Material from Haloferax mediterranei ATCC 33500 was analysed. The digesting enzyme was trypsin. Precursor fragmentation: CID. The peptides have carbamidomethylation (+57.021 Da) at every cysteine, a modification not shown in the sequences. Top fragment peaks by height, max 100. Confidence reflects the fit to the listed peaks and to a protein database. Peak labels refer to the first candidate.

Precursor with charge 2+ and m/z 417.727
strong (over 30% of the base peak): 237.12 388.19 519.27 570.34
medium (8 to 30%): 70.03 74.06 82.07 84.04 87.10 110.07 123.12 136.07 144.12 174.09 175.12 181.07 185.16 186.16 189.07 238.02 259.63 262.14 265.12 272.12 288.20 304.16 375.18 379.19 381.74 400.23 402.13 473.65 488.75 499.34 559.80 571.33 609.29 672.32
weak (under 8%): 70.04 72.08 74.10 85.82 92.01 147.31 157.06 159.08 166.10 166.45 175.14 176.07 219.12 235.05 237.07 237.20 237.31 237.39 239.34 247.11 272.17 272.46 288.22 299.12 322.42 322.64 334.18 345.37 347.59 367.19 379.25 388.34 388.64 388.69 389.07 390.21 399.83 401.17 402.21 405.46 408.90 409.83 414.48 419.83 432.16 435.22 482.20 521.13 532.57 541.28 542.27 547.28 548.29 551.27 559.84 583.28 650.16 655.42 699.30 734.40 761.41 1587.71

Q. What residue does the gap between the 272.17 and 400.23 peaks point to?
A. The spacing of 128.06 matches glutamine (Q), whose residue mass is 128.06.

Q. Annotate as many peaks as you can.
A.
175.12	y1
272.17	y2
400.23	y3
570.34	y5
367.19	y6++
265.12	b2
435.22	b4
247.11	b2-H2O
74.06	a1
237.12	a2
84.04	imm(Q-NH3)
136.07	imm(Y)

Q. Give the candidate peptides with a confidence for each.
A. TYGIQPR
Assignment confidence: fairly high

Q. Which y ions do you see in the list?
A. y1, y2, y3, y5 and y6.

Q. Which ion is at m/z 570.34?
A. The identity of the m/z 570.34 peak is y5: the last 5 residues (GIQPR), charge 1+.

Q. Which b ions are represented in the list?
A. b2 and b4.

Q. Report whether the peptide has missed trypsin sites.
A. No missed cleavages.